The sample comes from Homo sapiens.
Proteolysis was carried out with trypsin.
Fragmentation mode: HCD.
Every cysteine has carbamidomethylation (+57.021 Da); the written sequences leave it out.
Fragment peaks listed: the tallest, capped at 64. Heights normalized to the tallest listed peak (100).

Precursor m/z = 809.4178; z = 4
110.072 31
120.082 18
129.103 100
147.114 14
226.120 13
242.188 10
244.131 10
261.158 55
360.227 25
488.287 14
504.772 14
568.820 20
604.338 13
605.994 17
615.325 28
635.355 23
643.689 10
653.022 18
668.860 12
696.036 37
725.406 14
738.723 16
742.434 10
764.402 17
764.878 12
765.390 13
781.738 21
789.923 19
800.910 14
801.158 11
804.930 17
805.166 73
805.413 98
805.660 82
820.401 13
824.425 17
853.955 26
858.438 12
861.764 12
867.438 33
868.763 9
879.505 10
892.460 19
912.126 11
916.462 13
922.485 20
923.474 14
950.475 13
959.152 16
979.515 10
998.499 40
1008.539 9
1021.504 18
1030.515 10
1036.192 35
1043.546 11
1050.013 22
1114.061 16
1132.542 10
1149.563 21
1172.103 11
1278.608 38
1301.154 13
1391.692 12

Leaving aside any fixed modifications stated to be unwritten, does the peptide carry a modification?
No modification to report.

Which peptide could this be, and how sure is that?
KLMQLQHEKAELEQHLEQEQEFQVNK
Reliability: confident, 99%

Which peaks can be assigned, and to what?
ion	m/z
y1-H2O	129.103
parent-NH3++++ M+1	805.413
parent-NH3++++ M+2	805.660
parent-NH3++++	805.166
y2	261.158
y24+++	998.499
y10	1278.608
b17+++	696.036
y25+++	1036.192
b21+++	867.438
imm H	110.072
b15+++	615.325
b14++	853.955
y3	360.227
y5	635.355
y17++	1050.013
y9	1149.563
b19+++	781.738
b15++	922.485
b9++	568.820
b13++	789.923
y7	892.460
b16+++	653.022
imm F	120.082
y8	1021.504
b20+++	824.425
y6	764.402
b23+++	959.152
b18+++	738.723
y18++	1114.061
b12++	725.406
y4	488.287
y1	147.114
b8++	504.772
b22+++	916.462
y13-NH3++	820.401
b10++	604.338
y11	1391.692
y12++	764.878
b11++	668.860
b17++	1043.546
b19++	1172.103
y22+++	912.126
y2-NH3	244.131
b6	742.434
y9-NH3	1132.542
b2	242.188
b8	1008.539

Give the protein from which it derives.
Coiled-coil domain-containing protein 6 (CCDC6, Q16204), residues 148 to 173.

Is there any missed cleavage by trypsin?
2, namely after K1 and K9.